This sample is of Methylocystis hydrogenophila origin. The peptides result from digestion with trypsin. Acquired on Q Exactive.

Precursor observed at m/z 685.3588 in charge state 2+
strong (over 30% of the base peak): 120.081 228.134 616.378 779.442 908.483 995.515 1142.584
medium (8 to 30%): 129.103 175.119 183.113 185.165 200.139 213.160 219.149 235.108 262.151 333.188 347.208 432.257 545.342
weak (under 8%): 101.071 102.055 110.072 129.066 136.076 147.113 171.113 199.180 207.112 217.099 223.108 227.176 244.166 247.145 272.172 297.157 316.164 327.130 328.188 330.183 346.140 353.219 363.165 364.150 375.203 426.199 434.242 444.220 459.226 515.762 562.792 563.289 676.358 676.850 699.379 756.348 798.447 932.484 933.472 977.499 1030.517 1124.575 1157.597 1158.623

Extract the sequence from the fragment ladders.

The precursor appears at m/z 685.3588 with charge 2+; its neutral mass is 1368.703 Da.

y series from the C-terminal end, starting value H2O + H+ (19.018):
y1 175.119: +156.101 = R
y2 262.151: +87.032 = S
y3 333.188: +71.037 = A
y4 432.257: +99.069 = V
y5 545.342: +113.085 = L/I
y6 616.378: +71.036 = A
y7 779.442: +163.064 = Y
y8 908.483: +129.041 = E
y9 995.515: +87.032 = S
y10 1142.584: +147.069 = F
The whole peptide (MH+) lies 227.13 above the last y ion, matching maybe A + R, or L/I + N, or Q + V; order not shown

b-ion ladder, read starting at the N-terminus, from a single proton (1.007):
b? 129.066: +128.059 = maybe Q, or A + G; order not shown
b? 228.134: +99.068 = V
b? 375.203: +147.069 = F

These steps get as far as [gap 128.059]VFSEYALVASR, leaving the gaps open. L stands for leucine or isoleucine, which have the same mass.

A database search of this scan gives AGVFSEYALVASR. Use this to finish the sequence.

The gap of 128.059 is AG, calculated 128.059.
The peptide's calculated mass is 1368.704 Da.

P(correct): 0.99
Fragment matches: a2 101.071; Imm-E 102.055; Imm-F 120.081; b2 129.066; Imm-Y 136.076; internal VA 171.113; y1 175.119; internal LV-CO 185.165; a3 200.139; internal FS-CO 207.112; internal LV 213.160; internal FS-H2O 217.099; internal VF-CO 219.149; b3 228.134; internal FS 235.108; internal VF 247.145; y2 262.151; y3-NH3 316.164; y3 333.188; internal FSE-H2O 346.140; a4 347.208; internal FSE 364.150; b4 375.203; y4 432.257; b5-H2O 444.220; y5 545.342; y10-H2O 2+ 562.792; y10-H2O 2+ 13C 563.289; y6 616.378; precursor-H2O 2+ 676.358; precursor-NH3 2+ 676.850; y7 779.442; y8 908.483; y9-H2O 977.499; y9 995.515; y10-H2O 1124.575; y10 1142.584